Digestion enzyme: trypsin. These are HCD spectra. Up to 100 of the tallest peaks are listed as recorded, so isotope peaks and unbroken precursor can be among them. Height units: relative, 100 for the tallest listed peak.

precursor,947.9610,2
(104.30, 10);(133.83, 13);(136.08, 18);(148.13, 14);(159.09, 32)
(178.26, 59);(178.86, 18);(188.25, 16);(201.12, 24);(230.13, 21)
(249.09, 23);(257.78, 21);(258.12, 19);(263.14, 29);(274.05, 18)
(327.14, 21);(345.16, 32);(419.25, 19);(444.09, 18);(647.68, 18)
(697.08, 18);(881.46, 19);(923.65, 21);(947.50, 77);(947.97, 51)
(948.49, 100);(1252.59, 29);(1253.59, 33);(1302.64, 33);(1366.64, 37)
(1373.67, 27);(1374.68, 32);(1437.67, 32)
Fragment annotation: 1366.64 is y12; 1253.59 is y11 13C; 1302.64 is y12-CH4SO; 159.09 is imm W; 345.16 is b3; 1437.67 is y13; 263.14 is y2; 1252.59 is y11; 327.14 is b3-H2O; 230.13 is a2; 419.25 is y3; 258.12 is b2
Proposed sequence: WASLANSDVM(+15.99)SNIARPF
Probability correct: 0.90
PTMs: oxidation on M10; Monoisotopic mass: 1893.9043 Da; Error: +1.6 ppm; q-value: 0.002; Precursor neutral mass: 1893.907 Da